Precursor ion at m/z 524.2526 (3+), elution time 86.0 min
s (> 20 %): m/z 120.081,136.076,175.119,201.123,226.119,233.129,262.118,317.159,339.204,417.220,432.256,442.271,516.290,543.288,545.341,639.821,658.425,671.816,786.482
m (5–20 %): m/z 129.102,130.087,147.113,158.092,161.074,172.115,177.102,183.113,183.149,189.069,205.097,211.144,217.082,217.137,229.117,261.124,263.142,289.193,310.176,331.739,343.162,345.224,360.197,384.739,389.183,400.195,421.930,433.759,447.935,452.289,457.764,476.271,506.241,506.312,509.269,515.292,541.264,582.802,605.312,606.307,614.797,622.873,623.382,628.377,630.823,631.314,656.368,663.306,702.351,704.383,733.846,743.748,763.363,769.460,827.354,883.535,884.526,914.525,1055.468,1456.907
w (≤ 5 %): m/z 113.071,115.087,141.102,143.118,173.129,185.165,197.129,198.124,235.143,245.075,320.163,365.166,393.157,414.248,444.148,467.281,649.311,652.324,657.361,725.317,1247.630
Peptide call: DLNFRM(+15.99)FDVGGQR
Assignment confidence: 99%
Modifications: oxidation on M6 | Chemical formula: C67H103N21O21S | Bonds covered: 8 of 12 | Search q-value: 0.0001 | Residues whose order the peaks leave open: D1-L2, R5-F7, G11-Q12
Matched peaks: 120.081 = F immonium | 158.092 = y1-NH3 | 175.119 = y1 | 201.123 = a2 | 229.117 = b2 | 343.162 = b3 | 360.197 = y3 | 400.195 = y4-NH3 | 417.220 = y4 | 516.290 = y5 | 541.264 = y9(2+) | 582.802 = y10-CH4SO(2+) | 614.797 = y10(2+) | 631.314 = y6 | 639.821 = y11-CH4SO(2+) | 663.306 = y11-NH3(2+) | 671.816 = y11(2+) | 1055.468 = b8
Another precursor seems to contribute: YPQLLSGIR (2+), giving 261.124 = b2 | 345.224 = y3 | 389.183 = b3 | 432.256 = y4 | 545.341 = y5 | 658.425 = y6 | 786.482 = y7 | 883.535 = y8

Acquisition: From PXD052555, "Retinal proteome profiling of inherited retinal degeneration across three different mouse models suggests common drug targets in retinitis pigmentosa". Organism(s): Mus musculus. Frozen retinas ground in liquid nitrogen, lysed in SDC buffer, reduced with TCEP, alkylated with chloroacetamide, digested with Lys-C and trypsin, desalted on C18; label-free DDA LC-MS/MS on Q Exactive, MaxQuant/MaxLFQ quantification. Experimental condition: material: retina; genotype: wild type; health: healthy; time: postnatal day 38; setting: dark rearing to postnatal day 28, then cyclic light rearing for 9 days; sex: female. Enzyme used for proteolysis: trypsin. The instrument was Q Exactive, and the fragmentation method was HCD.